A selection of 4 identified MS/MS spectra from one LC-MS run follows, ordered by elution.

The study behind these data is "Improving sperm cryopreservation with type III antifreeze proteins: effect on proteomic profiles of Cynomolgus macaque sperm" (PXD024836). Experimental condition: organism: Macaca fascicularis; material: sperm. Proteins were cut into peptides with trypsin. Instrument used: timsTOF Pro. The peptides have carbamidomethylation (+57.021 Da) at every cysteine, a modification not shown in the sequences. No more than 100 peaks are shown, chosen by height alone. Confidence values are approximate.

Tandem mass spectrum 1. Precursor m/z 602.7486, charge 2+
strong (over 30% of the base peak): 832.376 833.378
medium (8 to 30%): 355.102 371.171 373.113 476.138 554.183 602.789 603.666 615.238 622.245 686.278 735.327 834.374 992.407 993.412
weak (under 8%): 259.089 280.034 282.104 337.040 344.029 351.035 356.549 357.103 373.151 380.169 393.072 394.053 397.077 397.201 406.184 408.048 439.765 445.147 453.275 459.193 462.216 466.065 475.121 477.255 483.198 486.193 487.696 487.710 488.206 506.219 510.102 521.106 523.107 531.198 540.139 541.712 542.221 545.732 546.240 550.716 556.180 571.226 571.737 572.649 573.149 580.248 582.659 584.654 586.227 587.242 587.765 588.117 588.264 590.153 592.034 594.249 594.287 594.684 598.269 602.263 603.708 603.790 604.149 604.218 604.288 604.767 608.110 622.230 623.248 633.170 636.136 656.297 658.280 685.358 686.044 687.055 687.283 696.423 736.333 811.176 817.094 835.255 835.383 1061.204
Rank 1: DPCPLCDEAK
Estimated confidence: confident, 98%
Elemental formula: C48H77N13O19S2
Matched peaks:
462.216 y(4)
622.245 y(5)
735.327 y(6)
832.376 y(7)
992.407 y(8)
373.113 b(3)
487.696 y(8)-H2O++
355.102 b(3)-H2O
371.171 internal CPL
476.138 internal CDEA
486.193 internal PLCD
531.198 internal CPLC
615.238 internal PLCDE
686.278 internal PLCDEA
623.248 y(5) 13C
687.283 internal PLCDEA 13C
736.333 y(6) 13C
833.378 y(7) 13C
834.374 y(7) 13C2
835.383 y(7) 13C3
993.412 y(8) 13C

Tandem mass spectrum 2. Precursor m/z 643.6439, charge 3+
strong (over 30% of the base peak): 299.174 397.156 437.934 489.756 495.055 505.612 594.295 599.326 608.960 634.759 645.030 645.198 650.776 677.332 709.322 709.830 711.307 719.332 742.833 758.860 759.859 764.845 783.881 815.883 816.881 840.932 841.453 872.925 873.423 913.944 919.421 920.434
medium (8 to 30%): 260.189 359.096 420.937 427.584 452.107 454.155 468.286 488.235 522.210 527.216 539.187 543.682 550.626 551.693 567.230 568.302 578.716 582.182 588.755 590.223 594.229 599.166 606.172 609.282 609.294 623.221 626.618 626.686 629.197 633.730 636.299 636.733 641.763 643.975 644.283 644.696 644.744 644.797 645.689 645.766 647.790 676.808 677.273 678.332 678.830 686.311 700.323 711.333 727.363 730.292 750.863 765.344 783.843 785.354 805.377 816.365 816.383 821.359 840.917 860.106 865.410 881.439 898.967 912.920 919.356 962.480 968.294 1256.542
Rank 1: NALNVEM(+15.99)YHEIMHALK
Estimated confidence: probable, 90%
Elemental formula: C84H133N23O25S2
Matched peaks:
260.189 y(2)
468.286 y(4)
599.326 y(5)
841.453 y(7)
489.756 y(8)++
709.322 y(11)++
758.860 y(12)++
815.883 y(13)++
299.174 b(3)
636.299 y(10)-NH3++
700.323 y(11)-H2O++
783.881 y(13)-CH4SO++
709.830 y(11)++ 13C
816.383 y(13)++ 13C
816.881 y(13)++ 13C2

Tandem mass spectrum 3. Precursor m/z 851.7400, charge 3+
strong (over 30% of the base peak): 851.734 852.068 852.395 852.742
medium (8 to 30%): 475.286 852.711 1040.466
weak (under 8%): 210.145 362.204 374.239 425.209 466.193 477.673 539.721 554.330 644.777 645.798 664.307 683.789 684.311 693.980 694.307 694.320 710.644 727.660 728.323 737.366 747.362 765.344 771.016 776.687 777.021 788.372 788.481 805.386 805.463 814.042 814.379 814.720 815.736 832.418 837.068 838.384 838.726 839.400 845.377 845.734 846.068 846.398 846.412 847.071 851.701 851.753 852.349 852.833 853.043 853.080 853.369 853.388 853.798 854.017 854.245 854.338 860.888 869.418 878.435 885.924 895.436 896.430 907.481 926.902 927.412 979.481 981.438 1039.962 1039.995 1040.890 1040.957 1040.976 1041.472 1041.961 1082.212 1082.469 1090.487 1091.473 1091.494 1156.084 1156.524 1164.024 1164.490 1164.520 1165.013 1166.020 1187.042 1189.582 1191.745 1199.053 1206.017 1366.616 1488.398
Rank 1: ILFTPEENKDYSHTLTCVTER
Estimated confidence: probable, 90%
Elemental formula: C111H173N29O38S
Matched peaks:
664.307 y(5)
765.344 y(6)
878.435 y(7)
979.481 y(8)
1366.616 y(11)
805.386 y(13)++
926.902 y(15)++
1039.962 y(17)++
1090.487 y(18)++
1164.024 y(19)++
814.042 y(20)+++
374.239 b(3)
475.286 b(4)
838.384 b(14)++
554.330 b(5)-H2O
885.924 b(15)-H2O++
845.734 parent-H2O+++
851.734 parent+++
362.204 internal LFT
814.379 y(20)+++ 13C
814.720 y(20)+++ 13C2
846.068 parent-H2O+++ 13C
846.398 parent-H2O+++ 13C2
852.068 parent+++ 13C
852.395 parent+++ 13C2
927.412 y(15)++ 13C
1040.466 y(17)++ 13C
1040.976 y(17)++ 13C2
1041.472 y(17)++ 13C3
1164.520 y(19)++ 13C
1165.013 y(19)++ 13C2

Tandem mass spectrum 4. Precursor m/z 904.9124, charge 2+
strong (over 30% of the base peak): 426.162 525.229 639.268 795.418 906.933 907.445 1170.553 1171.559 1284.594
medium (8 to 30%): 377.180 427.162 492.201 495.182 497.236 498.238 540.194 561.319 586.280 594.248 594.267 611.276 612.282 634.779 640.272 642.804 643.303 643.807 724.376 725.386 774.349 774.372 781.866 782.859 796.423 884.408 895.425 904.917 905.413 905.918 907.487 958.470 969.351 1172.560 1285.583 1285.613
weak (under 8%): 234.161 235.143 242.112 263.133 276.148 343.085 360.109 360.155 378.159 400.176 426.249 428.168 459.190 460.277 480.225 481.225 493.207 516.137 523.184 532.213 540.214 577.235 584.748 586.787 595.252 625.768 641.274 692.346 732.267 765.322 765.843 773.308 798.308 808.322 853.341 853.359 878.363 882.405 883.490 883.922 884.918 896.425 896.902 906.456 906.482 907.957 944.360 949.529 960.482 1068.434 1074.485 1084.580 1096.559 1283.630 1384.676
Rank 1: FDYVNPDYAYTALEK
Estimated confidence: confident, 99%
Elemental formula: C85H117N17O27
Matched peaks:
276.148 y(2)
460.277 y(4)
561.319 y(5)
724.376 y(6)
795.418 y(7)
958.470 y(8)
1170.553 y(10)
1284.594 y(11)
642.804 y(11)++
692.346 y(12)++
426.162 b(3)
525.229 b(4)
639.268 b(5)
1068.434 b(9)-NH3
497.236 a(4)
611.276 a(5)
904.917 parent++
377.180 internal YVN
378.159 internal DYV
492.201 internal DYVN
427.162 b(3) 13C
428.168 b(3) 13C2
493.207 internal DYVN 13C
612.282 a(5) 13C
640.272 b(5) 13C
641.274 b(5) 13C2
643.303 y(11)++ 13C
643.807 y(11)++ 13C2
796.423 y(7) 13C
905.413 parent++ 13C
905.918 parent++ 13C2
1171.559 y(10) 13C
1172.560 y(10) 13C2